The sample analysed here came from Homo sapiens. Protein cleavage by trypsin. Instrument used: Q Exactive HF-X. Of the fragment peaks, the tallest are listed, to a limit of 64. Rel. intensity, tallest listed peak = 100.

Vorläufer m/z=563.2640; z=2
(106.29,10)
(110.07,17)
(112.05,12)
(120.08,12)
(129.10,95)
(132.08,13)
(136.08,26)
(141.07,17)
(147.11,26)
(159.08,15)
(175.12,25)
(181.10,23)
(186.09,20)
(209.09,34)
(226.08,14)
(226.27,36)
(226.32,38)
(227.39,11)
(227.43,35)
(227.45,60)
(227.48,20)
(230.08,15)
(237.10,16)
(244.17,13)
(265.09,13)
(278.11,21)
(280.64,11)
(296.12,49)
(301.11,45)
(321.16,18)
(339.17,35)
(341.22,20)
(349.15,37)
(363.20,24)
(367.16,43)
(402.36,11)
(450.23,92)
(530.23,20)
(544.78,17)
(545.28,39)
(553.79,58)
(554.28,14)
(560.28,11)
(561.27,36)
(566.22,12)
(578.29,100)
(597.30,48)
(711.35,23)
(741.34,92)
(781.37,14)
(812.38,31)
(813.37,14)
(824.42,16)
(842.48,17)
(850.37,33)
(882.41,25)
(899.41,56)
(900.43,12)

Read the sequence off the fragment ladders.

Precursor neutral mass is 1124.513 Da (m/z 563.2640, charge state 2+).

y series read C-terminus first; origin at water plus a proton (19.018):
y1 175.12: +156.10 = R
y3 363.20: +188.08 = a gap, perhaps G + M, or S + T
y4 450.23: +87.03 = S
y5 578.29: +128.06 = Q
y6 741.34: +163.05 = Y
y7 812.38: +71.04 = A
y8 899.41: +87.03 = S
How far from the last y ion to MH+? 226.11 = a gap, perhaps E + P

Reading, N- to C-terminus: <226.11>SAYQS<188.08>R (unresolved stretches are given as masses).

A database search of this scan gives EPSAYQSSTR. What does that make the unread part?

226.11: EP, 226.095 by calculation
188.08: ST, 188.080 by calculation
Calculated mass 1124.510 Da; observed 1124.513 Da.

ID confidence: 0.99
Interpreted peaks: 175.12 = y1 | 363.20 = y3 | 450.23 = y4 | 578.29 = y5 | 741.34 = y6 | 812.38 = y7 | 899.41 = y8 | 850.37 = b8 | 560.28 = y5-H2O | 561.27 = y5-NH3 | 280.64 = y5-H2O 2+ | 882.41 = y8-NH3 | 209.09 = b2-H2O | 296.12 = b3-H2O | 367.16 = b4-H2O | 530.23 = b5-H2O | 141.07 = internal-SA-H2O | 159.08 = internal-SA | 136.08 = immonium Y